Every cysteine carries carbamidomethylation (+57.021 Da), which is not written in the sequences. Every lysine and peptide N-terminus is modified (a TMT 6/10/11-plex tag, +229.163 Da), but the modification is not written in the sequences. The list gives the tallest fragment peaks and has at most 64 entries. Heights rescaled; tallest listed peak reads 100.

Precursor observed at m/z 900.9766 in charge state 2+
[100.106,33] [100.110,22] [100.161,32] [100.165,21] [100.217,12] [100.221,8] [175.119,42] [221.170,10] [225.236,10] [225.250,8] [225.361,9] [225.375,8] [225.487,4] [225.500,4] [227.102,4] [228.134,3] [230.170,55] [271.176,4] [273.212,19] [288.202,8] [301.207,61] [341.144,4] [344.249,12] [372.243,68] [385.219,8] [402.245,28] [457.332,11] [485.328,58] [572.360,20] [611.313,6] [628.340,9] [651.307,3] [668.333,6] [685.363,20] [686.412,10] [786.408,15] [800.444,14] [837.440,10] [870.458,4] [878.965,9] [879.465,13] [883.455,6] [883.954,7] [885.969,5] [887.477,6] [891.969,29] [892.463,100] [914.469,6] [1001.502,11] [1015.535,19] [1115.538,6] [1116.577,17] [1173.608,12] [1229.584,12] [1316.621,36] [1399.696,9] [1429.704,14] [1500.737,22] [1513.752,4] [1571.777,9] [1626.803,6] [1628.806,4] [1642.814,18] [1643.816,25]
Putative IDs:
1. AALSNNSQTGPENLR 0.99
Error: +3.2 ppm
Matched intensity: 72%
Bond coverage: 13 of 14
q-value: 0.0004
Precursor neutral mass: 1799.939 Da
Specificity: one end was not made by the enzyme
Residues whose order the peaks leave open: P11-E12
What each peak is:
y1	175.119
int. PE	227.102
int. NL	228.134
whole tag	230.170
y2-NH3	271.176
a1	273.212
y2	288.202
b1	301.207
int. PEN	341.144
a2	344.249
b2	372.243
y3-NH3	385.219
y3	402.245
a3	457.332
b3	485.328
b4	572.360
y5-NH3	611.313
y5	628.340
y6-NH3	668.333
y6	685.363
y7	786.408
b6	800.444
b7-NH3	870.458
b7	887.477
p-H2O 2+	891.969
p-NH3 2+	892.463
y8	914.469
y9	1001.502
b8	1015.535
y10	1115.538
b9	1116.577
b10	1173.608
y11	1229.584
y12	1316.621
b12	1399.696
y13	1429.704
y14	1500.737
b13	1513.752

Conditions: This one is from Oceanidesulfovibrio marinus. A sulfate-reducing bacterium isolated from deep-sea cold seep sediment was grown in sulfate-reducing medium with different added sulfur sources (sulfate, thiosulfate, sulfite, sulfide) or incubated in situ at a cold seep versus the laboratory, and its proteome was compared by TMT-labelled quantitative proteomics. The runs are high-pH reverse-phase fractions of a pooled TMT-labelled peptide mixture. Sample conditions: run type: fraction series; strain: CS1; material: cells. Protein digestion was performed with trypsin. Spectra were acquired by HCD fragmentation; the instrument was Q Exactive Plus.